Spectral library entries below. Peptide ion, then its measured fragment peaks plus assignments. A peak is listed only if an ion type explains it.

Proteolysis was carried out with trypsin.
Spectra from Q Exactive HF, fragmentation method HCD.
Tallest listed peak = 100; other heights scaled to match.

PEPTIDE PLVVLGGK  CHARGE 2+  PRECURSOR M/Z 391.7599
{"mz": 129.102, "int": 33} y1-H2O+,
{"mz": 130.086, "int": 14} y1-NH3+,
{"mz": 147.113, "int": 23} y1+,
{"mz": 183.149, "int": 99} a2+,
{"mz": 187.108, "int": 100} y2-NH3+,
{"mz": 204.135, "int": 8} y2+,
{"mz": 211.144, "int": 47} b2+,
{"mz": 261.156, "int": 33} y3+,
{"mz": 310.215, "int": 9} b3+,
{"mz": 374.242, "int": 31} y4+,
{"mz": 473.308, "int": 20} y5+,
{"mz": 572.378, "int": 56} y6+,
{"mz": 685.464, "int": 31} y7+
Estimated confidence: 99%

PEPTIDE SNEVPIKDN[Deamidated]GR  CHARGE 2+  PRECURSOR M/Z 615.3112
{"mz": 158.092, "int": 5} y1-NH3+,
{"mz": 175.119, "int": 25} y1+,
{"mz": 185.055, "int": 9} b2-NH3+,
{"mz": 197.129, "int": 5} internal VP,
{"mz": 202.082, "int": 44} b2+,
{"mz": 232.141, "int": 51} y2+,
{"mz": 244.093, "int": 6} internal NE,
{"mz": 314.098, "int": 13} b3-NH3+,
{"mz": 331.125, "int": 74} b3+,
{"mz": 347.167, "int": 24} y3+,
{"mz": 400.717, "int": 24} y7++,
{"mz": 413.165, "int": 6} b4-NH3+,
{"mz": 430.196, "int": 8} b4+,
{"mz": 450.251, "int": 11} y8++,
{"mz": 462.194, "int": 9} y4+,
{"mz": 590.287, "int": 9} y5+,
{"mz": 606.309, "int": 12} p-H2O++,
{"mz": 783.394, "int": 5} y7-NH3+,
{"mz": 800.426, "int": 100} y7+,
{"mz": 899.492, "int": 6} y8+
Estimated confidence: 99%